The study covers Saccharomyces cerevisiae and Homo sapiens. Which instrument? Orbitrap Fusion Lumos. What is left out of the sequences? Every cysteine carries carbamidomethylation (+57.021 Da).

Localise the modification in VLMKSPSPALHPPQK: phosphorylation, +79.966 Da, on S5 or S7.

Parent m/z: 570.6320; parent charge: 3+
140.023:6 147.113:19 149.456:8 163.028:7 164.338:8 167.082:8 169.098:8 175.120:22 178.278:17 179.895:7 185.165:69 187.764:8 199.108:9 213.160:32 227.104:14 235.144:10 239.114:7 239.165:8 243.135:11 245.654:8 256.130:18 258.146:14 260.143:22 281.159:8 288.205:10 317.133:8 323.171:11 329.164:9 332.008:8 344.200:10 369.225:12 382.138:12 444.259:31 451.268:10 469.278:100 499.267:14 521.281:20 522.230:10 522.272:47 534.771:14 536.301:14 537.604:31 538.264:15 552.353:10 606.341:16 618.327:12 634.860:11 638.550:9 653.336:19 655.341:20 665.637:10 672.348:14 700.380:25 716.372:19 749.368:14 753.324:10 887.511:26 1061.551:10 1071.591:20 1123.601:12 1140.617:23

Ion evidence (y10++ at 536.301 and y10+ at 1071.591) fits S5, not S7. S5 is the modified position, so the peptide reads VLMKS(+79.97)PSPALHPPQK.

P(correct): 0.95
Matched peaks:
147.113: y1+
169.098: int PA
185.165: a2+
213.160: b2+
235.144: y4++
256.130: int SPA
258.146: y2-NH3+
260.143: int MK
323.171: int PPQ
344.200: b3+
444.259: y8++
451.268: y4-H2O+
469.278: y4+
536.301: y10++
537.604: y14+++
606.341: y5+
634.860: y12-H3PO4++
700.380: y13-H3PO4++
749.368: y13++
887.511: y8+
1071.591: y10+
1140.617: y11-H3PO4+